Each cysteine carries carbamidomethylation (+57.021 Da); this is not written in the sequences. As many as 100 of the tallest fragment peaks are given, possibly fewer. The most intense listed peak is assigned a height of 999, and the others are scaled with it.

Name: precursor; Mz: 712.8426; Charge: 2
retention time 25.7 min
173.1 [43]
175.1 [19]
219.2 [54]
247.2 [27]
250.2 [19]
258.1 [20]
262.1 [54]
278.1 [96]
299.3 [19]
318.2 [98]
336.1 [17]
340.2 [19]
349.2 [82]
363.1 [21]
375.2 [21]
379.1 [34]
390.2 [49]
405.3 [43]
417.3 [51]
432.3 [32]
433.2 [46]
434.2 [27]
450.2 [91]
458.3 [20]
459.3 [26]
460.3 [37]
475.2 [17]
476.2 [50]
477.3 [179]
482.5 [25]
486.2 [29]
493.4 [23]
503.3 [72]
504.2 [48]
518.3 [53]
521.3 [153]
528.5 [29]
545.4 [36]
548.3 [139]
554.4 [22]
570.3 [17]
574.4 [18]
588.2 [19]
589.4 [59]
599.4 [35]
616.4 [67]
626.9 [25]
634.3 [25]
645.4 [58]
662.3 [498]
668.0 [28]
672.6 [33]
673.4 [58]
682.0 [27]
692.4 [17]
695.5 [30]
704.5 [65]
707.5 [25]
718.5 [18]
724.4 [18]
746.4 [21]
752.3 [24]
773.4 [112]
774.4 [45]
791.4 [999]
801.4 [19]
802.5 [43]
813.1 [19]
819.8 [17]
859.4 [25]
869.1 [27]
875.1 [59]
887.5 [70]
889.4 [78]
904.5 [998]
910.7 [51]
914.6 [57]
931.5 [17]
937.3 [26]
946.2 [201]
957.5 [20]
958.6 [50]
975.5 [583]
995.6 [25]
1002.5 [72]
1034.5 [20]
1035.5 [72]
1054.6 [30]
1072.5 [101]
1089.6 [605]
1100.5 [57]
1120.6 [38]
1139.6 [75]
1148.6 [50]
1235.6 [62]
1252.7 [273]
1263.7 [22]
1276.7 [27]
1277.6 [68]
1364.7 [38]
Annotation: 175.1: y1; 262.1: y2; 390.2: y3; 477.3: y4; 548.3: y5; 662.3: y6; 791.4: y7; 904.5: y8; 975.5: y9; 1089.6: y10; 1252.7: y11; 626.9: y11++; 173.1: b2; 450.2: b4; 521.3: b5; 634.3: b6; 1035.5: b10; 459.3: y4-H2O; 460.3: y4-NH3; 645.4: y6-NH3; 773.4: y7-H2O; 887.5: y8-NH3; 957.5: y9-H2O; 1072.5: y10-NH3; 1235.6: y11-NH3; 318.2: b3-H2O; 432.3: b4-H2O; 433.2: b4-NH3; 503.3: b5-H2O; 616.4: b6-H2O; 746.4: b7-NH3; 859.4: b8-H2O; 931.5: b9-NH3; 493.4: a5
Top hit: ATYNALENASQSR (99%)
Formula: C58H93N19O23
Error: +1.0 ppm
Matched intensity: 69%
Cleavages seen: 11 of 12
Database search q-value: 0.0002
Measured neutral mass: 1423.671 Da

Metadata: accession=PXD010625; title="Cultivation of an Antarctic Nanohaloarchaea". Experimental condition: run type: fraction series; organism: Candidatus Nanohaloarchaeum antarcticus with Halorubrum lacusprofundi (enrichment co-culture); material: cells (whole cell protein extract); extract: SDS-PAGE gel slice, in-gel trypsin digest; fraction: gel slice below 52 kDa. Proteins were subjected to digestion with trypsin. Instrument | Orbitrap Fusion Lumos. Fragment masses are of low resolution, good to about 0.5 m/z.